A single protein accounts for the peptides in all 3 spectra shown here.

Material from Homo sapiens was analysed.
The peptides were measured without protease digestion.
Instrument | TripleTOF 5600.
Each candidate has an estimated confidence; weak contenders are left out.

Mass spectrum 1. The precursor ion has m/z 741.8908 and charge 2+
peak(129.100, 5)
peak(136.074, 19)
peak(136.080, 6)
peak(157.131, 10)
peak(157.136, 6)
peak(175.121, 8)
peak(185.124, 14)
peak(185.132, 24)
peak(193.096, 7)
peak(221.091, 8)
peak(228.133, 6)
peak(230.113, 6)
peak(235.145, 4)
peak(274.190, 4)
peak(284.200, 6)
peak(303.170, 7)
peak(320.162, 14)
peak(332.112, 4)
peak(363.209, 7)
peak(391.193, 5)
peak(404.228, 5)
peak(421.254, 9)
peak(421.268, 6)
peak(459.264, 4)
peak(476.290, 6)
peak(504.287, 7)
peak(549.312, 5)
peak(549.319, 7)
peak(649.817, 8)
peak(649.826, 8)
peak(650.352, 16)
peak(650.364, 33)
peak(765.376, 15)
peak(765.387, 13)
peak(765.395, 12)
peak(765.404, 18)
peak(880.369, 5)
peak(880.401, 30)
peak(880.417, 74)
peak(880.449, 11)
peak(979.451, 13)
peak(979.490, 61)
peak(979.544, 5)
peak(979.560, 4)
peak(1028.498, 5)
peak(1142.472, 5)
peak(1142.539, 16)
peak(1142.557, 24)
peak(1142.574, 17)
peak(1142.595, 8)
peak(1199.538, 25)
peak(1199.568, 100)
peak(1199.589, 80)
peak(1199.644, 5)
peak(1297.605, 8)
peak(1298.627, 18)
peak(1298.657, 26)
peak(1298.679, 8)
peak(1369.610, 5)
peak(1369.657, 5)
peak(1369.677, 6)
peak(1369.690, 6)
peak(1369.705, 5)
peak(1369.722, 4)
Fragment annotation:
175.121  y1 +R
274.190  y2 +V
421.254  y3 +F
549.312  y4 +Q
650.364  y5 +T
765.387  y6 +D
880.417  y7 +D
979.490  y8 +V
1142.539  y9 +Y
1199.568  y10 +G
1298.627  y11 +V
649.826  y11^2
1369.677  y12 +A
185.132  b2 +IA
284.200  b3 +V
504.287  b5 +GY
404.228  y3-NH3
157.136  a2
476.290  a5
193.096  GY-CO internal
221.091  GY internal
228.133  AVG internal
230.113  TQ internal
320.162  VGY internal
332.112  DDT internal
391.193  AVGY internal
136.074  Imm-Y
Peptide matches: {"IAVGYVDDTQFVR": "99%"}

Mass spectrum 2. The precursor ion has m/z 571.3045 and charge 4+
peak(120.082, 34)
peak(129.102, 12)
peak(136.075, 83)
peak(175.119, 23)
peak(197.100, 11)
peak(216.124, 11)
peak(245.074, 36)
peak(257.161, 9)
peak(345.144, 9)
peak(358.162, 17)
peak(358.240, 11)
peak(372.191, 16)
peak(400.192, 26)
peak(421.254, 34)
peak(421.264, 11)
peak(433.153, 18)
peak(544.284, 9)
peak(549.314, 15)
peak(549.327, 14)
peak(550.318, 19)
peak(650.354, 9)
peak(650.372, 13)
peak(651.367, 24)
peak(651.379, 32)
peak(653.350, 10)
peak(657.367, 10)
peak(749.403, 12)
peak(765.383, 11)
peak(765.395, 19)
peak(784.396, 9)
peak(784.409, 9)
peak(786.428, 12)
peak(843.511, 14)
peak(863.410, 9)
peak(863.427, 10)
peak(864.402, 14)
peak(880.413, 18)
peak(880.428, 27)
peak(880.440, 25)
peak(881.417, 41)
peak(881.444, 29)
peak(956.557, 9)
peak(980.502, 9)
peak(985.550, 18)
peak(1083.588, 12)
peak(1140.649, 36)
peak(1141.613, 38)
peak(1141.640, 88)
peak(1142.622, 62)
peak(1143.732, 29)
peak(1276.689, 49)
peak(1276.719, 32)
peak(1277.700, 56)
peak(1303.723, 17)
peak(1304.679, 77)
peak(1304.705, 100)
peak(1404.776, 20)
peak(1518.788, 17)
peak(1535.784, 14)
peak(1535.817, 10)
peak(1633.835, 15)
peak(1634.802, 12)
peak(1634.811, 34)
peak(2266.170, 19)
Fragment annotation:
175.119  y1 +R
421.254  y3 +FV
549.314  y4 +Q
650.354  y5 +T
765.383  y6 +D
880.413  y7 +D
136.075  b3^2 +GRG
400.192  b4 +E
653.350  b6 +PR
1083.588  b10
1140.649  b11 +G
1303.723  b12 +Y
257.161  y2-NH3
863.410  y7-NH3
197.100  b2-NH3
345.144  DTQ internal
120.082  Imm-F
Peptide matches: {"GRGEPRFIAVGYVDDTQFVR": "99%"}

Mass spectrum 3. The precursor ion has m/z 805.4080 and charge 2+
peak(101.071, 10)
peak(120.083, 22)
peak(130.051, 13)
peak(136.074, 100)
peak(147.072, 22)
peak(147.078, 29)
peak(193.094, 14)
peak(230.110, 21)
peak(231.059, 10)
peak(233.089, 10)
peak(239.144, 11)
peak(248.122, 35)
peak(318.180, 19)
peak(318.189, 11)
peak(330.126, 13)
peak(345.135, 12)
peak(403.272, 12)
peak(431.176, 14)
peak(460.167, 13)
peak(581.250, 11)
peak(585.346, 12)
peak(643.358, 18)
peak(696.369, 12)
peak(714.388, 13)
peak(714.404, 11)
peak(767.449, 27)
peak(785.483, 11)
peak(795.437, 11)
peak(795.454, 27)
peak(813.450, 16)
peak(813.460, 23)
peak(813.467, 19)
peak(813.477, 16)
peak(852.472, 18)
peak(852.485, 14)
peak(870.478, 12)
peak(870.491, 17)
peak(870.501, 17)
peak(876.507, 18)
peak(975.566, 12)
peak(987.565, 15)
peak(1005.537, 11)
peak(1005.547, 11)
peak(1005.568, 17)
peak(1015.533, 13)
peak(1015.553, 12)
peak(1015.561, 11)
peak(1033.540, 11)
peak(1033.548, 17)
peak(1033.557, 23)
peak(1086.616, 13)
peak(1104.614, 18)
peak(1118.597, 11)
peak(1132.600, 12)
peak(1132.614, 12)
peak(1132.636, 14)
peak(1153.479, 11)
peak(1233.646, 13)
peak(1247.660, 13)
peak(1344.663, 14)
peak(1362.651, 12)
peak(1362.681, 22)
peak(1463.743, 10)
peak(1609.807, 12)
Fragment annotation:
147.078  y1 +Q
248.122  y2 +T
643.358  b5
714.388  b6 +A
813.460  b7 +V
870.478  b8 +G
1033.548  b9 +Y
1132.614  b10 +V
1247.660  b11 +D
1362.681  b12 +D
1463.743  b13 +T
130.051  y1-NH3
230.110  y2-H2O
345.135  y3-H2O
460.167  y4-H2O
696.369  b6-H2O
795.454  b7-H2O
852.472  b8-H2O
1015.533  b9-H2O
1344.663  b12-H2O
1005.547  a9
1104.614  a10
1609.807  precursor
231.059  DD internal
330.126  VDD internal
431.176  VDDT internal
585.346  PRFIA internal
101.071  Imm-Q
120.083  Imm-F
136.074  Imm-Y
Peptide matches: {"EPRFIAVGYVDDTQ": "99%"}

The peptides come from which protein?
HLA class I histocompatibility antigen, A alpha chain (HLA-A, P04439).

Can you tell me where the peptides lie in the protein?
GRGEPRFIAVGYVDDTQFVR (40-59), EPRFIAVGYVDDTQ (43-56), IAVGYVDDTQFVR (47-59).

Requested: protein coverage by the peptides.
5%, that is 20 of 365 residues.